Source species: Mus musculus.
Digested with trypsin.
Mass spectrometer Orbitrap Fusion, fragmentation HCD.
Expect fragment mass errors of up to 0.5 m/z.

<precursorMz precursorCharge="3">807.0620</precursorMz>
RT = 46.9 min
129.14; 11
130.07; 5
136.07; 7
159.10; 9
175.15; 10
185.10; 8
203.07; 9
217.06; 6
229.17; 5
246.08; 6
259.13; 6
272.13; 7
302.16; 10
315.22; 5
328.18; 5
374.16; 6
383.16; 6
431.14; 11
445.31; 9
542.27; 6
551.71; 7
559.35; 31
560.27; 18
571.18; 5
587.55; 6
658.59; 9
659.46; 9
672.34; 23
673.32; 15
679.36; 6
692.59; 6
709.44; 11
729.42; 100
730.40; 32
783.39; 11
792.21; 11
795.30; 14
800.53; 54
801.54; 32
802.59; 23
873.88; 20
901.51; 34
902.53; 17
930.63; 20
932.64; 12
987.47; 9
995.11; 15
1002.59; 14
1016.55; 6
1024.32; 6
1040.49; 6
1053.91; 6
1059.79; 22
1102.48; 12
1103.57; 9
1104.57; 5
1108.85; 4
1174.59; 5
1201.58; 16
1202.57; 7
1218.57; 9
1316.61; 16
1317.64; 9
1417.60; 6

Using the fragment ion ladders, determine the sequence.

Charge 3+ and m/z 807.0620 put the neutral mass of the precursor at 2418.164 Da.

The y series goes from the C-terminus, and its starting value is water plus a proton (19.018):
y1 175.15: +156.13 = R
y2 246.08: +70.93 = A
y3 374.16: +128.08 = K/Q
y4 445.31: +71.15 = A
y5 559.35: +114.04 = N
y6 672.34: +112.99 = L/I
y7 729.42: +57.08 = G
y8 800.53: +71.11 = A
y9 901.51: +100.98 = T
y10 1002.59: +101.08 = T
y12 1218.57: +215.98 = possibly C + L/I, or D + T, or E + S
Last y ion to whole peptide (MH+): 1200.60 = an unresolved gap

Take a proton (1.007) as the start and read the b series from the N-terminus:
b2 203.07: +202.06 = possibly A + M, or C + V, or D + S, or T + T
b3 302.16: +99.09 = V
b4 431.14: +128.98 = E
b? 987.47: +556.33 = an unresolved gap
b? 1102.48: +115.01 = D
b? 1201.58: +99.10 = V
b? 1316.61: +115.03 = D
b? 1417.60: +100.99 = T

Sequence with mass gaps: (202.06 Da)VE(556.33 Da)DVDTTTAGLNA(K/Q)AR. L stands for leucine or isoleucine, which have the same mass.

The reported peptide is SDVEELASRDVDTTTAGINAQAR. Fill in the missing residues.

202.06 Da is SD, whose residues add up to 202.059.
556.33 Da is ELASR, whose residues add up to 556.297.
Calculated mass 2418.162 Da; observed 2418.164 Da.

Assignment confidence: confident
Annotated peaks: 175.15 (y1) | 185.10 (b2-H2O) | 203.07 (b2) | 229.17 (y2-NH3) | 246.08 (y2) | 302.16 (b3) | 374.16 (y3) | 431.14 (b4) | 445.31 (y4) | 559.35 (y5) | 672.34 (y6) | 709.44 (b13^2) | 729.42 (y7) | 730.40 (y7+i) | 783.39 (y8-NH3) | 795.30 (y15^2) | 800.53 (y8) | 801.54 (y8+i) | 873.88 (y17^2) | 901.51 (y9) | 902.53 (y9+i) | 930.63 (y18^2) | 987.47 (b9) | 995.11 (y19^2) | 1002.59 (y10) | 1059.79 (y20^2) | 1102.48 (b10) | 1201.58 (b11) | 1202.57 (b11+i) | 1218.57 (y12) | 1316.61 (b12) | 1417.60 (b13)